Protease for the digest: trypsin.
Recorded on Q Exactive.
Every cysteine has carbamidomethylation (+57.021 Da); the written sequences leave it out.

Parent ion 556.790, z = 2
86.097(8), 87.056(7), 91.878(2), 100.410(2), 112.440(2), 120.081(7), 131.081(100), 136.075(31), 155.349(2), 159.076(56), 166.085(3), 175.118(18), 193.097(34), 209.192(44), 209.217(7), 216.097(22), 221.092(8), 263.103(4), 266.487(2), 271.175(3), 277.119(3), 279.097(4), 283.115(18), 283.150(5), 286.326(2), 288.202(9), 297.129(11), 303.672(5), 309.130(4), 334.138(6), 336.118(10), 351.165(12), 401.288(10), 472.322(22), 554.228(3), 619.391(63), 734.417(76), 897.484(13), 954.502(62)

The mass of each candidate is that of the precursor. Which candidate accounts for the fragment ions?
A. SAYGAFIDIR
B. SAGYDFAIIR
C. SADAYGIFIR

The answer is B, SAGYDFAIIR. Totals of matched b and y ions: 5 for A, 10 for B and 4 for C.

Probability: 99%
Assignments:
86.097 imm(L/I)
120.081 imm(F)
131.081 a(2)
136.075 imm(Y)
159.076 b(2)
175.118 y(1)
193.097 GY-CO internal
216.097 b(3)
221.092 GY internal
263.103 DF internal
271.175 y(2)-NH3
279.097 YD internal
288.202 y(2)
334.138 DFA internal
336.118 GYD internal
401.288 y(3)
472.322 y(4)
619.391 y(5)
734.417 y(6)
897.484 y(7)
954.502 y(8)